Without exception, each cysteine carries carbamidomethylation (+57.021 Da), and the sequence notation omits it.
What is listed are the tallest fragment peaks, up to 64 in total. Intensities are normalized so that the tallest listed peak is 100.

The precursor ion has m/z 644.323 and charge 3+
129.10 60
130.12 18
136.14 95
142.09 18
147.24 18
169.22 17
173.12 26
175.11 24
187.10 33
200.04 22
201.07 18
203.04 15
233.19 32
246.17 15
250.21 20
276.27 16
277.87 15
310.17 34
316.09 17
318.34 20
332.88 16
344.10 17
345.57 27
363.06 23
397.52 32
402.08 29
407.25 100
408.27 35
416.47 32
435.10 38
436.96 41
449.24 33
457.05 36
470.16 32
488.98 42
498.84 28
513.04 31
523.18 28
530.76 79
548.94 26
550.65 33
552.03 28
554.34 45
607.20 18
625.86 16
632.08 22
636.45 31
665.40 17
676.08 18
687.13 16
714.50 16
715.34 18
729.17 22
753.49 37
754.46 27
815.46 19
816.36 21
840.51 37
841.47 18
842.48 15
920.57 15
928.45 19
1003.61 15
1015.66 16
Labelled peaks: {"y1 +K": 147.24, "y2 +Y": 310.17, "y3 +P": 407.25, "y4 +F": 554.34, "y4 2+": 277.87, "y6 +AQ": 753.49, "y7 +S": 840.51, "y8 +Y": 1003.61, "b7": 715.34, "b9 +VN": 928.45, "y1-H2O": 129.10, "y5-NH3": 665.40, "a2": 187.10, "immonium Y": 136.14, "y3 M+1": 408.27, "y7 M+1": 841.47}
What it could be:
  ITDKAGEVNYSAQFPYK - very strong, 99%
Taxon: Fusarium oxysporum
Measured neutral mass: 1929.947 Da
Order taken from the database: I1-E7, V8-N9, A12-Q13

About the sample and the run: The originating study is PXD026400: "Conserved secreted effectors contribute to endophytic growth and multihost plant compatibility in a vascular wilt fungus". The sample under study is from Fusarium oxysporum f. sp. lycopersici 4287. Sample conditions: strain: 4287; extract: secreted proteins, 3 kDa cutoff concentrate, in-gel trypsin digest. The sample was digested using trypsin. The data come from LTQ Orbitrap Elite. Fragments were measured at unit resolution, so match them within 0.5 m/z.